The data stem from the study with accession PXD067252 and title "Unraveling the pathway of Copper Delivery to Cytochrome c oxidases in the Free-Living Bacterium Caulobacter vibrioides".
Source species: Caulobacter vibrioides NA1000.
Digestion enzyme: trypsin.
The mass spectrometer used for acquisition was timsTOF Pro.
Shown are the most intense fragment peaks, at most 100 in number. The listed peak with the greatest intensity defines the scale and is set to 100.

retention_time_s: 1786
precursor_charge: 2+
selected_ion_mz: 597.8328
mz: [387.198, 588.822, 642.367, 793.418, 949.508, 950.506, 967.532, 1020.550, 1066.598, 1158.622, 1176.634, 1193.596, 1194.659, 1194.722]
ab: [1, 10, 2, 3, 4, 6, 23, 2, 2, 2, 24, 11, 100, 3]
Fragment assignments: 387.198 = y3+ +PDR; 642.367 = y5+ +VR; 967.532 = y8+ +PVE; 1066.598 = y9+ +V; 1020.550 = b9+; 950.506 = y8-NH3+; 588.822 = parent-H2O++; 1194.659 = parent+
Peptide candidates:
  QVPVEVRPDR (very high)
Mods: none
Intensity explained: 76%
Backbone bonds with an ion: 5 of 9
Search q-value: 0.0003
Protein: Small ribosomal subunit protein uS7 (rpsG, B8H415)
Residues: 87-96
Specificity: one end was not made by the enzyme